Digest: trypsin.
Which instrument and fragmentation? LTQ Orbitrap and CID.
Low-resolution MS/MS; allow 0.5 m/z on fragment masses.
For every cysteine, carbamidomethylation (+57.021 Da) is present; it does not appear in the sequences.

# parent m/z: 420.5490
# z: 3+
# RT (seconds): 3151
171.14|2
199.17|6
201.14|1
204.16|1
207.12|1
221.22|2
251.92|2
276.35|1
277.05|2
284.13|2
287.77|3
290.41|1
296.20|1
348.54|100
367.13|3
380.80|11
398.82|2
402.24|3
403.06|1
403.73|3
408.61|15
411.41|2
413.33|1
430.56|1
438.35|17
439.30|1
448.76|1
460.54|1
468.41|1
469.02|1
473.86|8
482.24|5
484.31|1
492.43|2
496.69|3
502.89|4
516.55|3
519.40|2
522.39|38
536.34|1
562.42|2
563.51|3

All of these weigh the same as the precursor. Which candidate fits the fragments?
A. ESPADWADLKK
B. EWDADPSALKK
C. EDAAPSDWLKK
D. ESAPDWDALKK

The answer is A. b and y ions matched in the spectrum: 7 for A, 0 for B, 2 for C and 4 for D.

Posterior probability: 99%
Interpreted peaks: 287.77 -> y5++; 348.54 -> y9+++; 367.13 -> b4-H2O; 380.80 -> y6++; 438.35 -> y7++; 473.86 -> y8++; 482.24 -> b5-H2O; 522.39 -> y9++